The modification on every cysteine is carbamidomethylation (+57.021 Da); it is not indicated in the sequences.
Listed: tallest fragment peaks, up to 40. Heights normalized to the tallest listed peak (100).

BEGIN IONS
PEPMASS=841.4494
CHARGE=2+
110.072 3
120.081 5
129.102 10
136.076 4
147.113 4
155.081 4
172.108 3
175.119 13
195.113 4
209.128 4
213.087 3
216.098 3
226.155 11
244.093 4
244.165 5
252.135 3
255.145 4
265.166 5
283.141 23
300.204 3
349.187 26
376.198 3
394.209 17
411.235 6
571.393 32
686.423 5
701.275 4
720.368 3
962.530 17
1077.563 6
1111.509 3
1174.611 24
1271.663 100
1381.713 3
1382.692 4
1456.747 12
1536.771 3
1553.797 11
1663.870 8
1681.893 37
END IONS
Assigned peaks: 175.119 is y1 | 571.393 is y5 | 686.423 is y6 | 962.530 is y8 | 1077.563 is y9 | 1174.611 is y10 | 1271.663 is y11 | 1456.747 is y13 | 1553.797 is y14 | 226.155 is b2 | 411.235 is b4 | 720.368 is b7 | 1111.509 is b10 | 1381.713 is y12-H2O | 1382.692 is y12-NH3 | 1536.771 is y14-NH3 | 209.128 is b2-NH3 | 265.166 is b3-H2O | 394.209 is b4-NH3 | 1681.893 is p | 155.081 is int. PG | 195.113 is int. PP | 213.087 is int. PD | 283.141 is int. PGQ | 701.275 is int. PPDFED | 120.081 is imm. F
Peptide: KPGQPPDFEDGLILR, almost certain
Modifications: none
Precursor mass error: +0.4 ppm
Share of listed intensity explained: 81%
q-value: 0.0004
Source protein: Developmentally-regulated GTP-binding protein 2 (LOC118264348, A0A2H1VPR7)

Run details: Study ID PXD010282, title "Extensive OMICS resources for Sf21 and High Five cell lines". Species in the dataset: Spodoptera frugiperda and Trichoplusia ni. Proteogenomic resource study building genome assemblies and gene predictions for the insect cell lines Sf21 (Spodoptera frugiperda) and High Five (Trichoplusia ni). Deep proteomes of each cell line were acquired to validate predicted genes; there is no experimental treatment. Experimental condition: strain: Sf21; material: cells; extract: tryptic peptides, high pH reversed-phase prefractionated; method: MaxQuant Andromeda peak list, HCD FTMS. Digestion was done with trypsin. Peaks come from MaxQuant's processed lists, in which most multiply charged fragments are given as 1+.